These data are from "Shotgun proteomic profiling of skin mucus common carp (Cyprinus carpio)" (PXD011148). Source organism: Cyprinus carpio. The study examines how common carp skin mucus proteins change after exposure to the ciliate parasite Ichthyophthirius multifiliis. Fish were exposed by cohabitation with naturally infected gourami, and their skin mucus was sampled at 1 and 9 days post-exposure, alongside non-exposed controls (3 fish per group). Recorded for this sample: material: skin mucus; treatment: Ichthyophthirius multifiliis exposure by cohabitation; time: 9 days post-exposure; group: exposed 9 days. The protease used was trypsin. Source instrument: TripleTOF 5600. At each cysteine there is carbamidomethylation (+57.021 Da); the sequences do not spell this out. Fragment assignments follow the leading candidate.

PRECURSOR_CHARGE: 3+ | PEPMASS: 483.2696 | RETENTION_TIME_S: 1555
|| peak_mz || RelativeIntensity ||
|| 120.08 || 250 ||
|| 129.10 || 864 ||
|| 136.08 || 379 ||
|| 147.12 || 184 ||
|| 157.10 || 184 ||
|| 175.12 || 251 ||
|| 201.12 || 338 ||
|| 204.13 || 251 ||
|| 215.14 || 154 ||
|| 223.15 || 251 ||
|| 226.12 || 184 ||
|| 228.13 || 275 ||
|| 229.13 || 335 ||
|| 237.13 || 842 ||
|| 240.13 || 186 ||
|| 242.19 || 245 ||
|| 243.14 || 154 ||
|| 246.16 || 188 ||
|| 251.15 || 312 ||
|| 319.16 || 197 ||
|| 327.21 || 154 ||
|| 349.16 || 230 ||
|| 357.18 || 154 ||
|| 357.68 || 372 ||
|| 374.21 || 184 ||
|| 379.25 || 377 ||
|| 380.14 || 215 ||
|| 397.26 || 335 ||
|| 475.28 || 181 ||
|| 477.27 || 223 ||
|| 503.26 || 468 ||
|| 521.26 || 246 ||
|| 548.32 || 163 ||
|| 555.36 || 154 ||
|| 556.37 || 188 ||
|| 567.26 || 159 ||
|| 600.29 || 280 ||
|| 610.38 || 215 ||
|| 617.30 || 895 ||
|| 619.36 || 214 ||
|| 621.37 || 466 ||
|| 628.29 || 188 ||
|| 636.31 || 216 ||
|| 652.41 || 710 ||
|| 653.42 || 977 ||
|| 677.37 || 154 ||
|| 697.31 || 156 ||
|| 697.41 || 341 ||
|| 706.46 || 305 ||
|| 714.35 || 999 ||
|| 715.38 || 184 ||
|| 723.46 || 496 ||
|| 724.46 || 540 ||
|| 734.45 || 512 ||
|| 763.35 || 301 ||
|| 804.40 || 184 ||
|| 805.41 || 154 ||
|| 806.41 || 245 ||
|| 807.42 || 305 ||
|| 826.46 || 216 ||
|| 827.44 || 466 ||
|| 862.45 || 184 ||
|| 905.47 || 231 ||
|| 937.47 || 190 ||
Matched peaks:
| m/z | ion |
|---|---|
| 175.12 | y1 +R |
| 246.16 | y2 +A |
| 374.21 | y3 +Q |
| 503.26 | y4 +E |
| 617.30 | y5 +N |
| 714.35 | y6 +P |
| 357.68 | y6^2 |
| 827.44 | y7 +L |
| 242.19 | b2 +KI |
| 379.25 | b3 +H |
| 621.37 | b5 +IE |
| 734.45 | b6 +L |
| 229.13 | y2-NH3 |
| 349.16 | y6-NH3^2 |
| 706.46 | a6 |
| 477.27 | parent-H2O^3 |
Candidates, best first: {"KIHIELPNEQAR": "99%"}
Mass error: -5.1 ppm
Share of listed intensity explained: 32%
Cleavages seen: 9 of 11
Stretches of unproven order: K1-I2, I4-E5